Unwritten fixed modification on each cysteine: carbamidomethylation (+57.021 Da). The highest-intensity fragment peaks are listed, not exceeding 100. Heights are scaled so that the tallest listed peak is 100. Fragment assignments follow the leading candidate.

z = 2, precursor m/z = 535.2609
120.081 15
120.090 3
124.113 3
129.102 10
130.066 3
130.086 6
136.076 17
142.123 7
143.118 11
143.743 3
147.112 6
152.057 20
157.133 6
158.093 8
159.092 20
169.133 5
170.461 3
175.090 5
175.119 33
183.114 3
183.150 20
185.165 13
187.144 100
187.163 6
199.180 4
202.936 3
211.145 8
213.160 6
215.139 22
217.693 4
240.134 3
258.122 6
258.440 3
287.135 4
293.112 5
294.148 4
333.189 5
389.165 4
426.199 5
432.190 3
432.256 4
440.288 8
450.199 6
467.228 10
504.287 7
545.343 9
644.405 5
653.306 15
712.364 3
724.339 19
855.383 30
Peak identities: imm(Y) (136.076) | y1-NH3 (158.093) | imm(W) (159.092) | y1 (175.119) | a2 (187.144) | b2 (215.139) | int(AW) (258.122) | y2-NH3 (287.135) | int(YE) (293.112) | int(MAW) (389.165) | y3-NH3 (450.199) | y3 (467.228) | y4 (653.306) | y5 (724.339) | y6 (855.383)
Suggested sequence: TLMAWYER
Match probability: 0.99
Mods: none
Theoretical neutral mass: 1068.5063 Da
Bonds covered: 5 of 7
Protein match: Cyclopropane-fatty-acyl-phospholipid synthase (cfa, B4EWN2)
Residues: 321-328
Order taken from the database: T1-L2, Y6-E7

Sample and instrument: Organisms in this study: Candida albicans and Proteus mirabilis HI4320. The sample: strain: HI4320; medium: KBM cell culture medium; treatment: none (unconditioned medium); time: 5 h. Enzyme used for proteolysis: trypsin. MS/MS acquired on Q Exactive HF.